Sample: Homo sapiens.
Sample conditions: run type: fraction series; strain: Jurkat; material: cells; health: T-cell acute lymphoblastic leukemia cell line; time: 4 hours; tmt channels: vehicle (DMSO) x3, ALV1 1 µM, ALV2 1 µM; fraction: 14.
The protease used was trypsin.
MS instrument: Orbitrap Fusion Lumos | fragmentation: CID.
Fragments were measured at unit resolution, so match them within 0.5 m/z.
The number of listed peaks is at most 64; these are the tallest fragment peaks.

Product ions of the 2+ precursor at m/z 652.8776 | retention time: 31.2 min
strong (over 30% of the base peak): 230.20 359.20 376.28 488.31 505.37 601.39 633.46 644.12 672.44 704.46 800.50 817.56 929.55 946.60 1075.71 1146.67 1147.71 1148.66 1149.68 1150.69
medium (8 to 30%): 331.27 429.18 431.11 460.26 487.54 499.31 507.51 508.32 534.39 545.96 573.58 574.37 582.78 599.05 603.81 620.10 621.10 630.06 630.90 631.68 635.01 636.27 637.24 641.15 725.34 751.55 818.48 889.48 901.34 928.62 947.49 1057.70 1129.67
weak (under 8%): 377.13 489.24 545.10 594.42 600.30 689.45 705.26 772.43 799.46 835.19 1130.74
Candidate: [TMT6plex]-EELAQEK[TMT6plex]
Probability correct: 0.99
Alternative assignments: nothing close
Calculated monoisotopic mass: 1303.7389 Da | Mass error: +1.3 ppm | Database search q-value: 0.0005 | Protein: Bromodomain-containing protein 3 (BRD3, Q15059) | Neutral mass: 1303.741 Da
What each peak is: 331.27 = a1; 359.20 = b1; 376.28 = y1; 377.13 = y1 M+1; 460.26 = a2; 488.31 = b2; 489.24 = b2 M+1; 505.37 = y2; 601.39 = b3; 633.46 = y3; 644.12 = parent-H2O 2+; 672.44 = b4; 704.46 = y4; 705.26 = y4 M+1; 772.43 = a5; 799.46 = y5-H2O; 800.50 = b5; 817.56 = y5; 818.48 = y5 M+1; 928.62 = y6-H2O; 929.55 = b6; 946.60 = y6; 947.49 = y6 M+1